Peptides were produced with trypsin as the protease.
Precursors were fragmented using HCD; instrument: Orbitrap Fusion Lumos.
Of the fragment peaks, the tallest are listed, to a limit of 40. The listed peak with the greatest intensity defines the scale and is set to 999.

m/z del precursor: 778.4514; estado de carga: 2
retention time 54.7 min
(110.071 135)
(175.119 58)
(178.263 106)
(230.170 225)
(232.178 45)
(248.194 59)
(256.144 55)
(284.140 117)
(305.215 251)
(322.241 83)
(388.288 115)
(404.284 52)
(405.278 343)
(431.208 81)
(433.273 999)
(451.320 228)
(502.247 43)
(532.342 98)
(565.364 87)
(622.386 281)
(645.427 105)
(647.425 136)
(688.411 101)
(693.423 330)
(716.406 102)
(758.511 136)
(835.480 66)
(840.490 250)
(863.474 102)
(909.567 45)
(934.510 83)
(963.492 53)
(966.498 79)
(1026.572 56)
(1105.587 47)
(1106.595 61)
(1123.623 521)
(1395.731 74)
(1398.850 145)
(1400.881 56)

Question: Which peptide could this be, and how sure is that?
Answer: (tmtpro)-QPWFAGNK(tmtpro) [confident, 99%]

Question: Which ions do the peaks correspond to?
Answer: {"256.144": "internal-PW-CO", "284.140": "internal-PW", "305.215": "intact tag", "405.278": "a1", "431.208": "internal-PWF", "433.273": "b1", "451.320": "y1", "502.247": "internal-PWFA", "565.364": "y2", "622.386": "y3", "688.411": "a3", "693.423": "y4", "716.406": "b3", "835.480": "a4", "840.490": "y5", "863.474": "b4", "934.510": "b5", "1026.572": "y6", "1106.595": "y7-NH3", "1123.623": "y7"}

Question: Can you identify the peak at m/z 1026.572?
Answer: The m/z 1026.572 peak is y6, meaning the last 6 residues (WFAGNK), charge 1+.

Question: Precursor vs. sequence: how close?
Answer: The calculated value is m/z 778.4475, and the resulting error is +5.0 ppm.